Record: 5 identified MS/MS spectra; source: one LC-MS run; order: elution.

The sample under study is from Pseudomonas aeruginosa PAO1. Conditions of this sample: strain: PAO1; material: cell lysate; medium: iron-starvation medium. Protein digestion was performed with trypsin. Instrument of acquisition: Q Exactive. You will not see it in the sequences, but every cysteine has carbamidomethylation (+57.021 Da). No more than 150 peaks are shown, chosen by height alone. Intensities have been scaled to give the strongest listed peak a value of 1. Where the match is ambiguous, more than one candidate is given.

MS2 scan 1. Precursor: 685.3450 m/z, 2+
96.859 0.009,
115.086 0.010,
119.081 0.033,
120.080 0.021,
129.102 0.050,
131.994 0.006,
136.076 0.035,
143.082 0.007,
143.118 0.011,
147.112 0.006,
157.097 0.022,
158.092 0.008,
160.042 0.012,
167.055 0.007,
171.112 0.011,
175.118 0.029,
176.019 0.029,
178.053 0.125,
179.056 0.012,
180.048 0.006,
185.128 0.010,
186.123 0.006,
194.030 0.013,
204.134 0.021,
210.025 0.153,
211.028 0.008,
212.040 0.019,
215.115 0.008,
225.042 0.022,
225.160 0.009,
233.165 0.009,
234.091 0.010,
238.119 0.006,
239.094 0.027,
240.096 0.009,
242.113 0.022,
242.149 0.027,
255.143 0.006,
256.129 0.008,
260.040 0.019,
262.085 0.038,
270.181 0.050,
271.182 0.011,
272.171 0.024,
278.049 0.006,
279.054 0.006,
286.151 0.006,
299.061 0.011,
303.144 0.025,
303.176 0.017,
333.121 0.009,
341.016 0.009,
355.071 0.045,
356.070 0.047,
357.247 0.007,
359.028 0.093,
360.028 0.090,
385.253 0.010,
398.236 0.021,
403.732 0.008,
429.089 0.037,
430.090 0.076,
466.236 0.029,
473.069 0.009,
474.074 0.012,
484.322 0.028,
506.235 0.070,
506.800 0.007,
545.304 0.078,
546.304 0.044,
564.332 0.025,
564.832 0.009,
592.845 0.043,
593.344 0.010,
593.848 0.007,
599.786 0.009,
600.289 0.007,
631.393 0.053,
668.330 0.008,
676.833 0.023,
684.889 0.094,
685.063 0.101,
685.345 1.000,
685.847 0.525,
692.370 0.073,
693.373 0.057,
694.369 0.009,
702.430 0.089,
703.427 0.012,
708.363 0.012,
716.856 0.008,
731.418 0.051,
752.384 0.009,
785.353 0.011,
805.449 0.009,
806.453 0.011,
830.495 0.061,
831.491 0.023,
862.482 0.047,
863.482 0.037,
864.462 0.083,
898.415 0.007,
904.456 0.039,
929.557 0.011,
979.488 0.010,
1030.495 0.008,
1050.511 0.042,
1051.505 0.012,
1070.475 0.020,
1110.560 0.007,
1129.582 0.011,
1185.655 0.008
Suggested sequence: YRADGVIEYAGR
Certainty: near certain
Annotation: 175.118 [y1], 303.176 [y3], 466.236 [y4], 708.363 [y6], 864.462 [y8], 979.488 [y9], 1050.511 [y10], 506.235 [b4], 904.456 [b8], 158.092 [y1-NH3], 215.115 [y2-NH3], 286.151 [y3-NH3], 303.144 [b2-NH3], 676.833 [precursor-NH3²⁺], 685.345 [precursor²⁺], 136.076 [imm Y], 685.847 [precursor²⁺+i], 1051.505 [y10+i]
Probable co-eluting peptide: LAGPTVVSMRPLK [z=2] - 147.112 [y1], 185.128 [b2], 242.149 [b3], 357.247 [y3], 731.418 [y6], 929.557 [y8]

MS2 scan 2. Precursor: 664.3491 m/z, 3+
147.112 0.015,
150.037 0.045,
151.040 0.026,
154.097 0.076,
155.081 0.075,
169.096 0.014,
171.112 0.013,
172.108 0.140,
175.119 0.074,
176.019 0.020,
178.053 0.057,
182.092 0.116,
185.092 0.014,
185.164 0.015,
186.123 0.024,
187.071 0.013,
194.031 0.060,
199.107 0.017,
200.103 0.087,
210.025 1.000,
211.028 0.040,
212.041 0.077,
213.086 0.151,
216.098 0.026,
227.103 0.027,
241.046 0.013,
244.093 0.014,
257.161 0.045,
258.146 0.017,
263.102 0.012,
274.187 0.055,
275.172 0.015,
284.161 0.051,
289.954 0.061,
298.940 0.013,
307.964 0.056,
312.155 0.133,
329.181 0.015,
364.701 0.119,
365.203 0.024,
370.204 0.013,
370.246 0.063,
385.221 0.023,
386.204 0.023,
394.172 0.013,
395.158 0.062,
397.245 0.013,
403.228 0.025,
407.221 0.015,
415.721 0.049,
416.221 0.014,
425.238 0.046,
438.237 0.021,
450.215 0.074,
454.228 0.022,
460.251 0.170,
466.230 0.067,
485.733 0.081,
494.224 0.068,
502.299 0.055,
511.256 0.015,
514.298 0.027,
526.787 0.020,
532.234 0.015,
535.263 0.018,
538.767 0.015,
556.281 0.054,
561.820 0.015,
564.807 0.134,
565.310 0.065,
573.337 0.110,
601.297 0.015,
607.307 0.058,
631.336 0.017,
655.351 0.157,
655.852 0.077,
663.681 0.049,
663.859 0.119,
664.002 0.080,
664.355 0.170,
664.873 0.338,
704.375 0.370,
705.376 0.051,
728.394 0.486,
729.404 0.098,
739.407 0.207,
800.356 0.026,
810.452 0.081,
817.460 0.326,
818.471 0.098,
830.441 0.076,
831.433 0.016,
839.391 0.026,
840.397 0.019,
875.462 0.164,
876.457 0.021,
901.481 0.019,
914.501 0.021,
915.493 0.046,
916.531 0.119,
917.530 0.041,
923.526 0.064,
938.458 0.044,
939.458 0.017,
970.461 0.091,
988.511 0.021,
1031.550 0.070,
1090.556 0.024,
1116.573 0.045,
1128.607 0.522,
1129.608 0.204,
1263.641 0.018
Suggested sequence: AGKLPTFDASQFPEVQQK
Certainty: near certain
Annotation: 147.112 [y1], 275.172 [y2], 403.228 [y3], 502.299 [y4], 631.336 [y5], 728.394 [y6], 364.701 [y6²⁺], 875.462 [y7], 438.237 [y7²⁺], 1090.556 [y9], 257.161 [b3], 370.246 [b4], 830.441 [b8], 415.721 [b8²⁺], 901.481 [b9], 988.511 [b10], 1116.573 [b11], 1263.641 [b12], 258.146 [y2-NH3], 385.221 [y3-H2O], 386.204 [y3-NH3], 365.203 [y6²⁺+i], 416.221 [b8²⁺+i]

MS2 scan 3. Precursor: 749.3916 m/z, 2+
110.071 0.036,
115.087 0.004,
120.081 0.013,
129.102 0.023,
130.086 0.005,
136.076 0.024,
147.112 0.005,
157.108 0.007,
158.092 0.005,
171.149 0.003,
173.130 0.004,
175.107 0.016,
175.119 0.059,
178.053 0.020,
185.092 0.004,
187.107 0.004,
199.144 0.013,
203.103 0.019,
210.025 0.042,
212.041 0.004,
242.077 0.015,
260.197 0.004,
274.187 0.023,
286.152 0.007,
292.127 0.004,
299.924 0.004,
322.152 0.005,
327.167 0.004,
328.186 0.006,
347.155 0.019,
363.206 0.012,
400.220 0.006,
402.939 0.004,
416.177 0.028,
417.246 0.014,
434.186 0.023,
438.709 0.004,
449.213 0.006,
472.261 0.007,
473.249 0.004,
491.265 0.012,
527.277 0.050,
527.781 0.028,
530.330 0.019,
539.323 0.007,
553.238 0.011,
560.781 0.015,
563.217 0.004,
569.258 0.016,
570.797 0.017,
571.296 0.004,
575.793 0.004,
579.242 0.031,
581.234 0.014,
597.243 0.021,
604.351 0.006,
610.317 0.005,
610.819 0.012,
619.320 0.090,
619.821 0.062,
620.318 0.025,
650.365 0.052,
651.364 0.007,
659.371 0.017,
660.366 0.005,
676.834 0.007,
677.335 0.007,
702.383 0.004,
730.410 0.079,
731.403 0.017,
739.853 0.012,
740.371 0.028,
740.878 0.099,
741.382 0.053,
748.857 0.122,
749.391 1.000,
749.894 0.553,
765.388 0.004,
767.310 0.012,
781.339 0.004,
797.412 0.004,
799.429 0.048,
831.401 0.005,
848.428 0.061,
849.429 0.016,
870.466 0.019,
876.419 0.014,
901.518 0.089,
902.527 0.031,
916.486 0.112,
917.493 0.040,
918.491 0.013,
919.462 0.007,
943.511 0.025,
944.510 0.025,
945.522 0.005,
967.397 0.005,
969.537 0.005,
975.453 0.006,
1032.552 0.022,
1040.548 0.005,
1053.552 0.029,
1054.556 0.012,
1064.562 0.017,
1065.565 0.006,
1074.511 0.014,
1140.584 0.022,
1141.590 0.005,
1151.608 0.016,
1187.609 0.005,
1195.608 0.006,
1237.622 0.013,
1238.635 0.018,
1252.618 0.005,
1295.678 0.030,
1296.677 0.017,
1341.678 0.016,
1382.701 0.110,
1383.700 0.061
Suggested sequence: RGAYATLDALYGAR
Certainty: near certain
Annotation: 175.119 [y1], 650.365 [y6], 765.388 [y7], 1341.678 [y13], 848.428 [b8], 919.462 [b9], 1032.552 [b10], 1195.608 [b11], 1252.618 [b12], 157.108 [y1-H2O], 158.092 [y1-NH3], 286.152 [y3-NH3], 449.213 [y4-NH3], 831.401 [b8-NH3], 740.878 [precursor-NH3²⁺], 749.391 [precursor²⁺], 136.076 [imm Y], 651.364 [y6+i], 741.382 [precursor-NH3²⁺+i], 749.894 [precursor²⁺+i], 849.429 [b8+i]
Probable co-eluting peptide: GSDPSHWAELLER [z=2] - 417.246 [y3], 530.330 [y4], 581.234 [b6], 659.371 [y5], 730.410 [y6], 767.310 [b7], 916.486 [y7], 1053.552 [y8], 1140.584 [y9]

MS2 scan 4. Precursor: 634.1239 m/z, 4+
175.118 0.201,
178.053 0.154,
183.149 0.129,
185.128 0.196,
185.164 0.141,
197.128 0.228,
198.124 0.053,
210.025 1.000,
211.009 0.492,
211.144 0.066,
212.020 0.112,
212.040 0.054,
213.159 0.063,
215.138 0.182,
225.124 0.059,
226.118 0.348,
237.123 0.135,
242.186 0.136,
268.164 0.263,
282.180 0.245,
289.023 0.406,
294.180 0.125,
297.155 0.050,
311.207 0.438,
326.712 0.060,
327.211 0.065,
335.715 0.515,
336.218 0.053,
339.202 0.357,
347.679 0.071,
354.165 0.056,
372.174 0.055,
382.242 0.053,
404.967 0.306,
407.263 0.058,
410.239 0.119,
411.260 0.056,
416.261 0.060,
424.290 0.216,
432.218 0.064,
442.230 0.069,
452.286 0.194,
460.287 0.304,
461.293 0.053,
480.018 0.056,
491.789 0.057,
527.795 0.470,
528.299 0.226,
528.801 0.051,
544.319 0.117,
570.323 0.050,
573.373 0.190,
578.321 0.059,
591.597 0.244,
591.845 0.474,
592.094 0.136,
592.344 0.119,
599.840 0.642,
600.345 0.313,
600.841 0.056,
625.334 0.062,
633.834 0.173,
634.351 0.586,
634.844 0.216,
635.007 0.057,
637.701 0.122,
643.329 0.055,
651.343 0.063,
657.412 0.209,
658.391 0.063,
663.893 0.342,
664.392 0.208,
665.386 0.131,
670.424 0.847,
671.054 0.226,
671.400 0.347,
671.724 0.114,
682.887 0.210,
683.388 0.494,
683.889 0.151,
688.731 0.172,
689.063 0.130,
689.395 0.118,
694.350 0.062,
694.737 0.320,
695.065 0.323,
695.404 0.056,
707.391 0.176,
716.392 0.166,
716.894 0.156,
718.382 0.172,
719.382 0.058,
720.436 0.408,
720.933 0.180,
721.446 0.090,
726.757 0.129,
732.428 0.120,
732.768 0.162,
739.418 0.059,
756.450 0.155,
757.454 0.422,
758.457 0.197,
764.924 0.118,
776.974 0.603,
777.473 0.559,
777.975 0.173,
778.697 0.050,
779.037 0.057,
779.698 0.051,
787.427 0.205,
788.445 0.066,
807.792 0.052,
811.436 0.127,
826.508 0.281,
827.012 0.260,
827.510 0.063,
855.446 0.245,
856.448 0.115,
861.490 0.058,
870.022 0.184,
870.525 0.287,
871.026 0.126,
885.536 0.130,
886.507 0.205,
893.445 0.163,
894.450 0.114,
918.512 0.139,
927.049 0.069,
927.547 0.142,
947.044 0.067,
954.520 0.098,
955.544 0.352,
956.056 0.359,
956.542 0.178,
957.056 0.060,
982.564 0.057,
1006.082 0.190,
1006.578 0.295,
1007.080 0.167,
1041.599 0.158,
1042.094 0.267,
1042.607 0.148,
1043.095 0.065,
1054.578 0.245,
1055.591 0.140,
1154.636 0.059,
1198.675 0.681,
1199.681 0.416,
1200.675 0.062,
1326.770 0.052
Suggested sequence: LGPALATGNSVILKPSEKSPLTAIR
Certainty: near certain
Annotation: 175.118 [y1], 460.287 [y4], 573.373 [y5], 670.424 [y6], 335.715 [y6²⁺], 757.454 [y7], 1198.675 [y11], 599.840 [y11²⁺], 1326.770 [y12], 663.893 [y12²⁺], 720.436 [y13²⁺], 776.974 [y14²⁺], 826.508 [y15²⁺], 870.022 [y16²⁺], 927.049 [y17²⁺], 955.544 [y18²⁺], 1006.082 [y19²⁺], 671.054 [y19³⁺], 1041.599 [y20²⁺], 694.737 [y20³⁺], 732.428 [y21³⁺], 591.597 [y23⁴⁺], 268.164 [b3], 339.202 [b4], 452.286 [b5], 326.712 [y6-H2O²⁺], 947.044 [y18-NH3²⁺], 311.207 [a4], 424.290 [a5], 226.118 [internal-GPA], 282.180 [internal-PAL], 442.230 [internal-KPSE], 336.218 [y6²⁺+i], 461.293 [y4+i], 591.845 [y23⁴⁺+i], 592.094 [y23⁴⁺+2i], 592.344 [y23⁴⁺+3i], 600.345 [y11²⁺+i], 600.841 [y11²⁺+2i], 664.392 [y12²⁺+i], 695.065 [y20³⁺+i], 695.404 [y20³⁺+2i], 720.933 [y13²⁺+i], 732.768 [y21³⁺+i], 758.457 [y7+i], 777.473 [y14²⁺+i], 777.975 [y14²⁺+2i], 827.012 [y15²⁺+i], 827.510 [y15²⁺+2i], 870.525 [y16²⁺+i], 871.026 [y16²⁺+2i], 927.547 [y17²⁺+i], 1006.578 [y19²⁺+i], 1007.080 [y19²⁺+2i], 1042.094 [y20²⁺+i], 1199.681 [y11+i], 1200.675 [y11+2i]

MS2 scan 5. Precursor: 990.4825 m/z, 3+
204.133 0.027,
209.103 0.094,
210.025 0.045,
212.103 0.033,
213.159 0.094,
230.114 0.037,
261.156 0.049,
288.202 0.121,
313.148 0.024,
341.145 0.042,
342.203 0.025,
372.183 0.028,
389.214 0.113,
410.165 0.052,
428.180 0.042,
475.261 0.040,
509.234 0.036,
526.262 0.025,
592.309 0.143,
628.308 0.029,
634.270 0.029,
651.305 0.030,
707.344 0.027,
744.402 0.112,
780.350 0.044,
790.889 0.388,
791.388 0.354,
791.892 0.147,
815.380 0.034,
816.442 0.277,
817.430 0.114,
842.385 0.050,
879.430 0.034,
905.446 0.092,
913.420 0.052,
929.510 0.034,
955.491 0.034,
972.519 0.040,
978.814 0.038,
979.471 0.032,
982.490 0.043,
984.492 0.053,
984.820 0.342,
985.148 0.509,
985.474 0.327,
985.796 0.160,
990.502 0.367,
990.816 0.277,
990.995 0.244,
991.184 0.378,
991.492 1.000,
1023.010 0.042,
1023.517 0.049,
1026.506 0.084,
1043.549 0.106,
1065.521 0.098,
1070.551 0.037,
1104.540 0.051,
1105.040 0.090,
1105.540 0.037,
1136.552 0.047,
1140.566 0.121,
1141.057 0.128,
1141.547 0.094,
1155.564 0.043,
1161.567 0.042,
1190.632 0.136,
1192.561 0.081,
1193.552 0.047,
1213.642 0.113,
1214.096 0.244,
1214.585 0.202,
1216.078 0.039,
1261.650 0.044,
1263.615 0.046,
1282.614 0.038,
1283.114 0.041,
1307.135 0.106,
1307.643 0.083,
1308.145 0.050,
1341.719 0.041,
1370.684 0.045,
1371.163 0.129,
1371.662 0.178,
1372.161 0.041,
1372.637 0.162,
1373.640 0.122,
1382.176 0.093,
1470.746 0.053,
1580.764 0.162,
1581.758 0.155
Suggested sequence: QTGASVFAYHVLDPERYGVVEFDQGGK
Certainty: very likely
Annotation: 204.133 [y2], 261.156 [y3], 389.214 [y4], 651.305 [y6], 780.350 [y7], 879.430 [y8], 1580.764 [y14], 790.889 [y14²⁺], 1023.010 [y18²⁺], 1104.540 [y19²⁺], 1370.684 [y25²⁺], 230.114 [b2], 1161.567 [b11], 372.183 [y4-NH3], 212.103 [b2-H2O], 341.145 [b4-NH3], 428.180 [b5-NH3], 526.262 [b6-H2O], 1372.637 [b13-NH3], 1282.614 [b23-NH3²⁺], 984.492 [precursor-H2O³⁺], 984.820 [precursor-NH3³⁺], 791.388 [y14²⁺+i], 791.892 [y14²⁺+2i], 985.148 [precursor-NH3³⁺+i], 985.474 [precursor-NH3³⁺+2i], 1023.517 [y18²⁺+i], 1105.040 [y19²⁺+i], 1105.540 [y19²⁺+2i], 1283.114 [b23-NH3²⁺+i], 1373.640 [b13-NH3+i], 1581.758 [y14+i]